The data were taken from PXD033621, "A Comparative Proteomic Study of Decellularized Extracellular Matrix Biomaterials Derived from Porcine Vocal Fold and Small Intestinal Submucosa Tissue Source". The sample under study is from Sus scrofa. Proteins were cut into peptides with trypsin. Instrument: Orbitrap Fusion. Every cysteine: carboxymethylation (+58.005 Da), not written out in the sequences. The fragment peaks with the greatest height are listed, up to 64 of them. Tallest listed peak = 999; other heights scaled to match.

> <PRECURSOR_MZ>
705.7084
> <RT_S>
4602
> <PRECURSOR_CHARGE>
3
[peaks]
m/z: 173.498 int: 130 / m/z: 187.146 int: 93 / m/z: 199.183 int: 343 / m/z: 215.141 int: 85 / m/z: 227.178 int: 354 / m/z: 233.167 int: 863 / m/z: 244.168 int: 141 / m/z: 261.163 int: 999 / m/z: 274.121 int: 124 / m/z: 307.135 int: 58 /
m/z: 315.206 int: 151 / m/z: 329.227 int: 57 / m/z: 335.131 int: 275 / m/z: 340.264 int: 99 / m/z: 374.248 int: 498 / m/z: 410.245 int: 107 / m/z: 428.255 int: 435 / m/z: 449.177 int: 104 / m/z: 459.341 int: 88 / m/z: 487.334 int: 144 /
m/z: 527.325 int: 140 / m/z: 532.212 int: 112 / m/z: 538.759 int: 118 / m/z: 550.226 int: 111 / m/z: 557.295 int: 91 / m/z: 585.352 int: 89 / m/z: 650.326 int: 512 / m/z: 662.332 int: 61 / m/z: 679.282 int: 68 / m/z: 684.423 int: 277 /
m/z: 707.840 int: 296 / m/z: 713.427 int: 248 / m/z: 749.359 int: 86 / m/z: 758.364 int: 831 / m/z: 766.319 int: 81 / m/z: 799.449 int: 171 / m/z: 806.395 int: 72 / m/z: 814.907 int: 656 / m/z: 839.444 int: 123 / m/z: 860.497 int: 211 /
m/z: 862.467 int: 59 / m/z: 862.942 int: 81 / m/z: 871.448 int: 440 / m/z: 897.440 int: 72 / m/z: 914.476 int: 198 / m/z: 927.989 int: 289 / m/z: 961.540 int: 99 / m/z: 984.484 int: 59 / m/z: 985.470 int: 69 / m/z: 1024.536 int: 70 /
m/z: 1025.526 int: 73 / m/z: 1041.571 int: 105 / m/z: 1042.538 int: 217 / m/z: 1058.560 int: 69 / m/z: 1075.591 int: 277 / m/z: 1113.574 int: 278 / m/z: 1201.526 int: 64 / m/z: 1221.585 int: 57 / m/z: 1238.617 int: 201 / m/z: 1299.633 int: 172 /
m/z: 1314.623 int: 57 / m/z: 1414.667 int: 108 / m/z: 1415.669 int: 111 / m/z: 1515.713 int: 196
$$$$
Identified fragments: 315.206 (y3), 585.352 (y5), 684.423 (y6), 799.449 (y7), 914.476 (y8), 1042.538 (y9), 1113.574 (y10), 557.295 (y10++), 1299.633 (y12), 650.326 (y12++), 1414.667 (y13), 707.840 (y13++), 1515.713 (y14), 758.364 (y14++), 814.907 (y15++), 871.448 (y16++), 927.989 (y17++), 261.163 (b2), 374.248 (b3), 487.334 (b4), 1024.536 (y9-H2O), 749.359 (y14-H2O++), 806.395 (y15-NH3++), 862.942 (y16-NH3++), 233.167 (a2), 459.341 (a4), 187.146 (internal IT-CO), 199.183 (internal LI-CO), 215.141 (internal IT), 227.178 (internal LI), 340.264 (internal LIL), 1415.669 (y13 isotope)
Best candidate: FLILITDGEAQDDVRNPAK
Estimated confidence: 99%
Modified residues: none; Molecular formula: C93H151N25O31; Calculated monoisotopic mass: 2114.1008 Da; Mass error: +1.2 ppm; Intensity explained: 69%; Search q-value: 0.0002; Measured neutral mass: 2114.103 Da